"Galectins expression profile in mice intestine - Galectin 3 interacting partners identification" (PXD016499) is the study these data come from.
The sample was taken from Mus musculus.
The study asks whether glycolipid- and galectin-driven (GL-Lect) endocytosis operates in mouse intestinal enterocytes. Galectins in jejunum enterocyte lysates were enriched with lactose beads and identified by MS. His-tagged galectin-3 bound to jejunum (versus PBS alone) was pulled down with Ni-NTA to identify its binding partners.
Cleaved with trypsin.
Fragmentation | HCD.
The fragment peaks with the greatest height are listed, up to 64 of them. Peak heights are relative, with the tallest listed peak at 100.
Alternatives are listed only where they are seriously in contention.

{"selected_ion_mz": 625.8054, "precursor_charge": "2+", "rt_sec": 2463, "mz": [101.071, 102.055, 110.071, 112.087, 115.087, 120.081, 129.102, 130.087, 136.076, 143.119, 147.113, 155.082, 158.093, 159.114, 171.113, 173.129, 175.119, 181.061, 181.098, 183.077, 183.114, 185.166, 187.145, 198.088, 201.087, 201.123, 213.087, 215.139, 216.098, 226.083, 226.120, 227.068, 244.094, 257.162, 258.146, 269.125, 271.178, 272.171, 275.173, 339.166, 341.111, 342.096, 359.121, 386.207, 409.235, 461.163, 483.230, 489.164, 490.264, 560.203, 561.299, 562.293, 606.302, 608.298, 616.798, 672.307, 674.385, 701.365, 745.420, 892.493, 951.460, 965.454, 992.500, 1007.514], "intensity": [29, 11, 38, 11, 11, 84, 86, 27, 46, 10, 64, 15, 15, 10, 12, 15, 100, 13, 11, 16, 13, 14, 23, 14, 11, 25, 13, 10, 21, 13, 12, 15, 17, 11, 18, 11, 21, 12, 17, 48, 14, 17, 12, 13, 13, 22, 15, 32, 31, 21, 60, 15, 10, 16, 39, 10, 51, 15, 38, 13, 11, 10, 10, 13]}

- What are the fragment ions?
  {"101.07": "a1+", "120.08": "immonium F", "129.10": "y1-H2O+", "130.09": "y1-NH3+", "147.11": "y1+", "216.10": "a2+", "226.08": "b2-H2O+", "227.07": "b2-NH3+", "244.09": "b2+", "257.16": "y2-H2O+", "258.15": "y2-NH3+", "275.17": "y2+", "341.11": "b3-H2O+", "342.10": "b3-NH3+", "359.12": "b3+", "386.21": "y3-NH3+", "489.16": "b4-NH3+", "490.26": "y4+", "560.20": "b5-NH3+", "561.30": "y5+", "616.80": "prec-H2O++", "672.31": "b6-H2O+", "674.39": "y6+", "745.42": "y7+", "892.49": "y8+", "1007.51": "y9+"}

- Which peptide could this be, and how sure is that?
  {"QDDFALASQQK": "near certain"}

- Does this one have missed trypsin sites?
  Missed cleavages: none.